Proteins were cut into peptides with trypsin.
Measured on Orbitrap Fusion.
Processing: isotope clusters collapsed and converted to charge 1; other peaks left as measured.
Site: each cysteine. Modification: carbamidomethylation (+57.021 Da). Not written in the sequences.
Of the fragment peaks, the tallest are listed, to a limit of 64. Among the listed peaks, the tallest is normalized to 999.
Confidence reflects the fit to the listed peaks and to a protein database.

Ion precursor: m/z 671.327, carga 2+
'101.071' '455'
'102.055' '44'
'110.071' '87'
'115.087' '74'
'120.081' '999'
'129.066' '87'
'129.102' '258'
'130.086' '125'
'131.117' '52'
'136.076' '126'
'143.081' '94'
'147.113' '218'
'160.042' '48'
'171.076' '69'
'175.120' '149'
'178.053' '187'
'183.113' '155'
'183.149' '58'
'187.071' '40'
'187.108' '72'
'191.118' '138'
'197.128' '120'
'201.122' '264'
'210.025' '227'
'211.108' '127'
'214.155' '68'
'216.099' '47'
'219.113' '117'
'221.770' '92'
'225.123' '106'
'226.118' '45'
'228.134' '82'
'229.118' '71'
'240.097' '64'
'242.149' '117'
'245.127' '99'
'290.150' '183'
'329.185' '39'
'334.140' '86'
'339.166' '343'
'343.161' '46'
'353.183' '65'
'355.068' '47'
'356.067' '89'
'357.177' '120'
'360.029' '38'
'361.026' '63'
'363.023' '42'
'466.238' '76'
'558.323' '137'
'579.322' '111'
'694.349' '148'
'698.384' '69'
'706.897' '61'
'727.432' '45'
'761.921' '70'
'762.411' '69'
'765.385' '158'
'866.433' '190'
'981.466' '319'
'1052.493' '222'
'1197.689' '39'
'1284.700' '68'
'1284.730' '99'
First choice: AAFADTADIQYR, 99%
PTMs: none | Elemental formula: C59H88N16O20 | Calculated mass: 1340.6361 Da | Backbone bonds with an ion: 9 of 11 | Measured neutral mass: 1340.639 Da
Peak identities:
mz,ion
101.071,immonium Q
115.087,a2
120.081,immonium F
136.076,immonium Y
143.081,b2
175.120,y1
290.150,b3
334.140,int FAD
357.177,int DIQ
466.238,y3
579.322,y4
694.349,y5
765.385,y6
866.433,y7
981.466,y8
1052.493,y9